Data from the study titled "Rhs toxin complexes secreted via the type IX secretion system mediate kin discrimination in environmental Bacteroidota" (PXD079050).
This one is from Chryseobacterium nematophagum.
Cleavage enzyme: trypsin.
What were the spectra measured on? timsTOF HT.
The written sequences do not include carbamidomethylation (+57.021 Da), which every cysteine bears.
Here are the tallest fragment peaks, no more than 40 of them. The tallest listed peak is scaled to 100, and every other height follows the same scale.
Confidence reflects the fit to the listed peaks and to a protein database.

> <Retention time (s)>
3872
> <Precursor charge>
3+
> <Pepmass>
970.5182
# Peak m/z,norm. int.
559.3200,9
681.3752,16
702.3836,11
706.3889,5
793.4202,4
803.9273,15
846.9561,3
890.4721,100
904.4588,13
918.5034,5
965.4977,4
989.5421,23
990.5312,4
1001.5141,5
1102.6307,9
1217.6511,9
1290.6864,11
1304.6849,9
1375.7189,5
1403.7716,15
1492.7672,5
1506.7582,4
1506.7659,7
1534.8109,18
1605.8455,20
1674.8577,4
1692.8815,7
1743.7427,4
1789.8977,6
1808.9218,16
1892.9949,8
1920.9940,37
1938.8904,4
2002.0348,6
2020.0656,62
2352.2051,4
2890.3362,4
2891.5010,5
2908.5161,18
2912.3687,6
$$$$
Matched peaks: {"y5": 559.3200, "y6 +F": 706.3889, "y7 +S": 793.4202, "y8 +P": 890.4721, "y9 +V": 989.5421, "y10 +I": 1102.6307, "y11 +D": 1217.6511, "y12 +S": 1304.6849, "y13 +A": 1375.7189, "y14 +M": 1506.7659, "b6": 681.3752, "b12": 1290.6864, "b13 +L": 1403.7716, "b13 2+": 702.3836, "b14 +M": 1534.8109, "b15 +A": 1605.8455, "b16 +S": 1692.8815, "b17 2+ +D": 904.4588, "b18 +I": 1920.9940, "b19 +V": 2020.0656, "b16-H2O": 1674.8577, "b17-H2O": 1789.8977, "b19-H2O": 2002.0348, "a18": 1892.9949}
Leading candidate: VM(ox)HIALPIGNDLLMASDIVPSFGQNLK [0.90]
Modified residues: oxidation on M2
Precursor mass error: +4.7 ppm
Matched intensity: 80%
Taxon: Chryseobacterium nematophagum
Observed mass: 2908.533 Da
Residues the ladder does not order: V1-L6, P7-L12, G23-K27